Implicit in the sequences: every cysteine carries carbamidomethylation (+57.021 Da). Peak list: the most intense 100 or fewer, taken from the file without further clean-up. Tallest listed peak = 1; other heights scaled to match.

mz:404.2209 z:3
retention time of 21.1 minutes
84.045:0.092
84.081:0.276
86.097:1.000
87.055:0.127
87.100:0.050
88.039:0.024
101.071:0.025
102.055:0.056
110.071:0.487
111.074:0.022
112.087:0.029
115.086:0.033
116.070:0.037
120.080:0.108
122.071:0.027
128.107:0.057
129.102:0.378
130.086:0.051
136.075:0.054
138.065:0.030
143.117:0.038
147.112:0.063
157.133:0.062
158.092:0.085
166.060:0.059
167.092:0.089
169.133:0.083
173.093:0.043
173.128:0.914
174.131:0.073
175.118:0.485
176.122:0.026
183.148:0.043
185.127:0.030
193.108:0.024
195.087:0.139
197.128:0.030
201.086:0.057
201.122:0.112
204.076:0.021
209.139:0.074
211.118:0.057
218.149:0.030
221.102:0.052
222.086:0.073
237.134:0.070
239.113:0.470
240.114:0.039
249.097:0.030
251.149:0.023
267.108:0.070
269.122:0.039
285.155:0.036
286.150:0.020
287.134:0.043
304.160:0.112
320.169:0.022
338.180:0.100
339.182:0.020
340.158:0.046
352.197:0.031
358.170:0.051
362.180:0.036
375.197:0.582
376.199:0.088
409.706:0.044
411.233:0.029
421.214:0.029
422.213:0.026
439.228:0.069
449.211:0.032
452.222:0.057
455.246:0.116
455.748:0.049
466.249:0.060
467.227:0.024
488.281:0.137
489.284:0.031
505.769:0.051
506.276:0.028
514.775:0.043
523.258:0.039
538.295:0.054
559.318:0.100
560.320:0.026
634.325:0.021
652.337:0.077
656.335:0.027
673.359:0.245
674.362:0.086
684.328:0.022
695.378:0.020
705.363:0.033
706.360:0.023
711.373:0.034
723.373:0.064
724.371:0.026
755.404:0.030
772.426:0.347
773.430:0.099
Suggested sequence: SLTHVNALAER 90%
Modifications: none
Molecular formula: C51H87N17O17
Monoisotopic mass: 1209.6466 Da
Mass error: -4.7 ppm
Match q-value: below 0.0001
Protein match: Bicarbonate transporter-like transmembrane domain-containing protein (PTTT1_LOCUS30024, A0A8J9TQ35)
Neutral mass: 1209.641 Da
Peak identities: Imm-L/I at 86.097 | a2 at 173.128 | y3 at 375.197 | Imm-H at 110.071 | y1 at 175.118 | internal TH at 239.113 | y7 at 772.426 | y6 at 673.359 | y4 at 488.281 | Imm-N at 87.055 | y8++ at 455.246 | b2 at 201.122 | y2 at 304.160 | y5 at 559.318 | internal THV at 338.180 | y7 13C at 773.430 | Imm-E-H2O at 84.045 | y3 13C at 376.199 | y6 13C at 674.362 | y1-NH3 at 158.092 | b6 at 652.337 | internal HV-CO at 209.139 | a2 13C at 174.131 | internal HV at 237.134 | b4 at 439.228 | b7 at 723.373 | internal AL-CO at 157.133 | internal THVN at 452.222 | internal TH-CO at 211.118 | internal AE at 201.086 | Imm-E at 102.055 | b5 at 538.295 | internal TH-H2O at 221.102 | y3-NH3 at 358.170 | y9++ at 505.769 | Imm-L/I 13C at 87.100 | y8++ 13C at 455.748 | y2-NH3 at 287.134 | internal TH 13C at 240.114 | internal VNA at 285.155 | b7-H2O at 705.363 | y4 13C at 489.284 | internal LTH at 352.197 | internal AL at 185.127 | y7-NH3 at 755.404 | a4 at 411.233 | b4-H2O at 421.214 | Imm-R-NH3 at 112.087 | y6-NH3 at 656.335 | internal HVNA at 422.213 | y1 13C at 176.122 | y5 13C at 560.320 | b7 13C at 724.371 | b7-H2O 13C at 706.360 | internal THV-H2O at 320.169 | Imm-H 13C at 111.074 | b6-H2O at 634.325 | y2-H2O at 286.150 | internal THV 13C at 339.182 | a7 at 695.378

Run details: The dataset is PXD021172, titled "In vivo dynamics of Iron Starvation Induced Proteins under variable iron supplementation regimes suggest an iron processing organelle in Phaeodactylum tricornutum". The sample originates from Phaeodactylum tricornutum. Experimental condition: material: cells. Protease: trypsin. For these measurements the instrument was Q Exactive Plus.